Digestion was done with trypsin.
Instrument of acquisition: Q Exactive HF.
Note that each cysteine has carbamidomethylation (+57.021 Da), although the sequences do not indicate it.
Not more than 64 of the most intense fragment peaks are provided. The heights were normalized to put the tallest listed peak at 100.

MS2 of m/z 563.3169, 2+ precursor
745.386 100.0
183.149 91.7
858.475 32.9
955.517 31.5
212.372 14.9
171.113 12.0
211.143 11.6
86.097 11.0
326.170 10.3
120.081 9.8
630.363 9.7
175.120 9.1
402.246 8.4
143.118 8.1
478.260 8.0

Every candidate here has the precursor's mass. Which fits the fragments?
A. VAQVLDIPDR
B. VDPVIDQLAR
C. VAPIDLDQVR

Choose C, VAPIDLDQVR. Compare the matched b and y ions: 4 for A, 1 for B and 8 for C.

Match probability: 99%
Marked peaks: imm(L/I) 86.097; a2 143.118; b2 171.113; y1 175.120; int(PI-CO) 183.149; int(PI) 211.143; int(PID) 326.170; y3 402.246; y8^2+ 478.260; y5 630.363; y6 745.386; y7 858.475; y8 955.517